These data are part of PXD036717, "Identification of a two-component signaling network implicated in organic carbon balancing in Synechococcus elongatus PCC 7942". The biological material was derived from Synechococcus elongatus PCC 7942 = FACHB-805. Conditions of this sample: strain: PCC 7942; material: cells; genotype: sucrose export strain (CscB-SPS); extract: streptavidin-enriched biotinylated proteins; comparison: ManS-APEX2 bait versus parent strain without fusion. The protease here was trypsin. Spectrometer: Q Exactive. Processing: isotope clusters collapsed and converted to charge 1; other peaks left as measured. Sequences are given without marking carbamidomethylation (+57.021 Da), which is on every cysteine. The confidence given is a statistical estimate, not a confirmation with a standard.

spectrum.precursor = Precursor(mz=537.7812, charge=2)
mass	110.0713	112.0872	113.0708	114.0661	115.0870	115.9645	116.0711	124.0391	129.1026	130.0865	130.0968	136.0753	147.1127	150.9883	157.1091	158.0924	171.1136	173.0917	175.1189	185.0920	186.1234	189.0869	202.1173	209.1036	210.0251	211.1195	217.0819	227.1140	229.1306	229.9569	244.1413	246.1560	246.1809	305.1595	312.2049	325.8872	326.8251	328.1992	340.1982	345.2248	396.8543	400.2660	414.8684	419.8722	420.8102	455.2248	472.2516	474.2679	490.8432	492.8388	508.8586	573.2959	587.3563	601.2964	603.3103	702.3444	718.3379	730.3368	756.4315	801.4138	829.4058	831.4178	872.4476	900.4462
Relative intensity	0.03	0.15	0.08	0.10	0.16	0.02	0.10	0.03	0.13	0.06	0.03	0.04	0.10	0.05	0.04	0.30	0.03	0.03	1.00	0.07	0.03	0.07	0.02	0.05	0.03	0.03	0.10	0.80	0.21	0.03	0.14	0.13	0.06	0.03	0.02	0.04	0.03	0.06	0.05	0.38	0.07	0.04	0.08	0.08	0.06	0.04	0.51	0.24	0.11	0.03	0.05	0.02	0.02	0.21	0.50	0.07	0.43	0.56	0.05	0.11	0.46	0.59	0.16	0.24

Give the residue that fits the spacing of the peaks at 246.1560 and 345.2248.
Here the gap is 99.0688, a match for valine (V) with its residue mass of 99.0684.

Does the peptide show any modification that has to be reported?
Yes, list deamidation on Q5.

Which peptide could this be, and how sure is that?
SRLDQ(+0.98)EVAR [99%]

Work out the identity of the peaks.
imm(R-NH3): 112.09
y1-H2O: 157.11
y1-NH3: 158.09
internal VA: 171.11
y1: 175.12
b2-NH3: 227.11
y2-NH3: 229.13
b2: 244.14
y2: 246.16
y3-NH3: 328.20
b3-NH3: 340.20
y3: 345.22
b4-NH3: 455.22
b4: 472.25
y4: 474.27
a5: 573.30
b5: 601.30
y5: 603.31
a6: 702.34
y6: 718.34
b6: 730.34
a7: 801.41
b7: 829.41
y7: 831.42
a8: 872.45
b8: 900.45